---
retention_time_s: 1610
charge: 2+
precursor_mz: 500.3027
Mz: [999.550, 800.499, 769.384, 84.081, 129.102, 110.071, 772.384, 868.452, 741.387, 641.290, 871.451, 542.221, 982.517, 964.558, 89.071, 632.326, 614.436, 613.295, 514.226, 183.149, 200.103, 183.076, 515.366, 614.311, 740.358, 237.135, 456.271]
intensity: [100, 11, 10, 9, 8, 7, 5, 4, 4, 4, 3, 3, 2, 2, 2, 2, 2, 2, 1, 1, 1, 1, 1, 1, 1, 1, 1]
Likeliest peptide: AQEGVIRVK (0.50); or AQGEVVRKL (0.35)
The fragments do not clearly separate these candidates.
Peaks accounted for (first sequence): 800.499 is y7; 84.081 is imm. K-NH3; 129.102 is y1-H2O; 614.436 is y5; 200.103 is b2; 183.076 is b2-NH3; 515.366 is y4; 456.271 is y8-NH3++
Another precursor seems to contribute: KVSESTHVL (2+), giving 632.326 is b6; 769.384 is b7; 772.384 is y7; 868.452 is b8; 871.451 is y8

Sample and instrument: Sample species: Homo sapiens. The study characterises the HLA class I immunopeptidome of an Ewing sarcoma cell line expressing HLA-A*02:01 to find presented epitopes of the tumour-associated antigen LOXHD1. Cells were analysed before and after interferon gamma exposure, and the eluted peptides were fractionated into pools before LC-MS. Sample conditions: run type: fraction series; strain: SK-N-MC expressing HLA-A*02:01; material: cells; health: Ewing sarcoma; treatment: untreated; extract: HLA class I peptides (bb7.2 immunoprecipitation); fraction: 3. Protease treatment was omitted before the peptides were measured. Spectra from Orbitrap Fusion.